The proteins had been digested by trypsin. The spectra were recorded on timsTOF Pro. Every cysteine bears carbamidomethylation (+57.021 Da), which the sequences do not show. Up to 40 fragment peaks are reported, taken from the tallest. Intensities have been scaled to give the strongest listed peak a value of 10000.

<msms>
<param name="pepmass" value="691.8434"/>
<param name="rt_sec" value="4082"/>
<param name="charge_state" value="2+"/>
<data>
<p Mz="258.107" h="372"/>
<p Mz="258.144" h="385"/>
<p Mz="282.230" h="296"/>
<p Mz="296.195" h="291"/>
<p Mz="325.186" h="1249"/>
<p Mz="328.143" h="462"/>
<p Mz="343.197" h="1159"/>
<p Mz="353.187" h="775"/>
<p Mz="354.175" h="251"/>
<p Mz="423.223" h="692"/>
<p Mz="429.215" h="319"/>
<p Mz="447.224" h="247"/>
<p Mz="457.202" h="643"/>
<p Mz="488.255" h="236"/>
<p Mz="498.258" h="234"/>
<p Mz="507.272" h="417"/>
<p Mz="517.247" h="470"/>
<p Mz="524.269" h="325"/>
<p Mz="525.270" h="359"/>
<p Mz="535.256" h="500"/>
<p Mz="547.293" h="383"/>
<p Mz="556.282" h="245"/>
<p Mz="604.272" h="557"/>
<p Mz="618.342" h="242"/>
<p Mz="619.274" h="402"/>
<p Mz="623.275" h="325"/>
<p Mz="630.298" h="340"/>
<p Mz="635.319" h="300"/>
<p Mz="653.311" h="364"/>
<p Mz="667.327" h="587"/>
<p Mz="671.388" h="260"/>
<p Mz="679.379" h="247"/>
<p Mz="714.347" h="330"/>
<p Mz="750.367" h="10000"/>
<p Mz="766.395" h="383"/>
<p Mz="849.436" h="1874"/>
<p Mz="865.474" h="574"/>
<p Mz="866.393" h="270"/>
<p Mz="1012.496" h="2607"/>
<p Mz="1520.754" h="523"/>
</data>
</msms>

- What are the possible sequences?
  EAGIYVPETFEK
Assignment confidence: confident, 99%

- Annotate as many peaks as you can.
  b3 at 258.107, y2-H2O at 258.144, b4-H2O at 353.187, y3 at 423.223, y4 at 524.269, y5 at 653.311, y6 at 750.367, y7 at 849.436, y8 at 1012.496

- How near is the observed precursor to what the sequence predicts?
  The calculated m/z equals 691.8456; accordingly, the error equals -3.1 ppm.

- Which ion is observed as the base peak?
  It is y6 at m/z 750.367: the last 6 residues (PETFEK), charge 1+.

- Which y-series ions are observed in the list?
  y3, y4, y5, y6, y7 and y8.